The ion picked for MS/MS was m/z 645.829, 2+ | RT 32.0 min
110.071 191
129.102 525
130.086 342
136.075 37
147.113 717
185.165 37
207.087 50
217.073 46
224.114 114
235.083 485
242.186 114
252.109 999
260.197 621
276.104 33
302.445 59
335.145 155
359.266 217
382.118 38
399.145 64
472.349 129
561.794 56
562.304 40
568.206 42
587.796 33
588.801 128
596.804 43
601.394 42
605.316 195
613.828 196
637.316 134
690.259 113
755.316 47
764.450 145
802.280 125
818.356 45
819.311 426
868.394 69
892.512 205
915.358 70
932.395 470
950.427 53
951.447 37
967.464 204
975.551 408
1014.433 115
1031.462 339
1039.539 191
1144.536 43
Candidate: NHM[Oxidation]QYEIVIK (99%)
Modifications: oxidation on M3; Chemical formula: C57H91N15O17S; Monoisotopic mass: 1289.6438 Da; Cleavages seen: 9 of 9; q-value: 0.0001; Neutral mass: 1289.643 Da; Residues whose order the peaks leave open: none
Labelled peaks: y1+ 147.113; y2+ 260.197; y3+ 359.266; y4+ 472.349; y5+ 601.394; y6+ 764.450; y7+ 892.512; y8+ 1039.539; y9++ 588.801; b2+ 252.109; b3+ 399.145; b5+ 690.259; b6+ 819.311; b7+ 932.395; b8+ 1031.462; b9+ 1144.536; y1-H2O+ 129.102; y1-NH3+ 130.086; y2-H2O+ 242.186; y8-CH4SO+ 975.551; b2-NH3+ 235.083; b3-CH4SO+ 335.145; b3-NH3+ 382.118; b6-NH3+ 802.280; b7-CH4SO+ 868.394; b7-NH3+ 915.358; b8-CH4SO+ 967.464; b8-NH3+ 1014.433; a2+ 224.114; precursor-CH4SO++ 613.828; precursor-NH3++ 637.316; int M[Oxidation]QYE 568.206; imm(H) 110.071; imm(Y) 136.075

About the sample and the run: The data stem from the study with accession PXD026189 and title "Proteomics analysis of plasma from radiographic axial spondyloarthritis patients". Taxonomy: Homo sapiens. Sample conditions: material: depleted plasma; treatment: adalimumab; clinical group: axial spondyloarthritis, non-responder. Peptides were produced with trypsin as the protease. MS/MS acquired on Q Exactive HF.